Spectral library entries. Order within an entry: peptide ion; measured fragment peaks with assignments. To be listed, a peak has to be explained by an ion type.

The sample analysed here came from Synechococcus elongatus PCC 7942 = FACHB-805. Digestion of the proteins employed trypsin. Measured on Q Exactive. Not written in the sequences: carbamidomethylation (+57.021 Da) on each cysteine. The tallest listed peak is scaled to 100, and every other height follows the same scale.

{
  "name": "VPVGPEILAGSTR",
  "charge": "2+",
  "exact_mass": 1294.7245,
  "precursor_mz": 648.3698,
  "peaks": [[102.055, 8, "imm. E"], [127.087, 7, "internal GP-CO"], [155.081, 12, "internal GP"], [169.133, 100, "a2"], [175.119, 15, "y1"], [197.128, 77, "b2"], [227.102, 10, "internal PE"], [254.150, 19, "internal PVG"], [278.186, 5, "b3-H2O"], [284.124, 16, "internal GPE"], [296.197, 4, "b3"], [325.222, 4, "a4"], [340.186, 6, "internal PEI"], [353.218, 12, "b4"], [397.208, 6, "internal GPEI"], [420.220, 12, "y4"], [472.264, 6, "y9²⁺"], [491.257, 24, "y5"], [598.835, 15, "y12²⁺"], [604.341, 31, "y6"], [717.426, 18, "y7"], [846.465, 7, "y8"], [943.519, 34, "y9"], [1000.541, 93, "y10"], [1099.610, 38, "y11"], [1196.669, 6, "y12"]]
}
Estimated confidence: confident, 99%

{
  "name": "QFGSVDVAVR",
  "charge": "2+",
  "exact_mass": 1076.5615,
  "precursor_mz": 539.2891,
  "peaks": [[101.071, 32, "a1"], [117.066, 24, "internal GS-CO"], [120.081, 77, "imm. F"], [143.118, 15, "internal VA-CO"], [145.061, 14, "internal GS"], [158.092, 10, "y1-NH3"], [159.113, 14, "internal SV-CO"], [171.113, 20, "internal VA"], [175.119, 63, "y1"], [187.107, 13, "internal SV"], [248.139, 40, "a2"], [257.160, 15, "y2-NH3"], [258.123, 30, "b2-H2O"], [259.108, 34, "b2-NH3"], [274.187, 14, "y2"], [345.224, 26, "y3"], [444.293, 92, "y4"], [530.282, 27, "parent-H2O²⁺"], [559.320, 79, "y5"], [616.274, 15, "b6-H2O"], [658.389, 32, "y6"], [745.422, 17, "y7"], [802.441, 100, "y8"], [949.505, 14, "y9"]]
}
Estimated confidence: confident, 99%

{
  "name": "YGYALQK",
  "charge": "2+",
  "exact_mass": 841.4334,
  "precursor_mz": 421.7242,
  "peaks": [[101.071, 6, "imm. Q"], [129.102, 14, "y1-H2O"], [130.086, 5, "y1-NH3"], [136.076, 100, "imm. Y"], [147.113, 7, "y1"], [157.133, 15, "internal AL-CO"], [185.128, 7, "internal AL"], [193.097, 7, "a2"], [207.113, 2, "internal YA-CO"], [221.092, 10, "b2"], [235.107, 3, "internal YA"], [242.150, 6, "internal LQ"], [257.161, 6, "y2-H2O"], [258.145, 16, "y2-NH3"], [275.171, 8, "y2"], [292.129, 14, "internal GYA"], [388.255, 8, "y3"], [405.213, 2, "internal GYAL"], [459.293, 4, "y4"], [622.355, 2, "y5"], [679.377, 8, "y6"]]
}
Estimated confidence: confident, 99%

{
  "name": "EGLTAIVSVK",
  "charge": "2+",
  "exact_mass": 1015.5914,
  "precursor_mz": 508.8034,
  "peaks": [[102.055, 45, "a1"], [129.102, 60, "y1-H2O"], [130.086, 52, "y1-NH3"], [145.097, 32, "internal TA-CO"], [147.113, 98, "y1"], [157.133, 23, "internal AI-CO"], [159.076, 22, "a2"], [159.113, 21, "internal VS-CO"], [169.061, 41, "b2-H2O"], [173.092, 33, "internal TA"], [185.128, 37, "internal AI"], [187.071, 86, "b2"], [187.107, 23, "internal VS"], [187.144, 27, "internal LT-CO"], [197.128, 27, "internal LT-H2O"], [213.160, 19, "internal IV"], [215.139, 26, "internal LT"], [246.181, 44, "y2"], [268.166, 24, "internal LTA-H2O"], [282.145, 19, "b3-H2O"], [286.176, 34, "internal LTA"], [333.213, 100, "y3"], [383.192, 49, "b4-H2O"], [432.281, 90, "y4"], [545.365, 74, "y5"], [616.402, 86, "y6"], [717.450, 71, "y7"]]
}
Estimated confidence: confident, 99%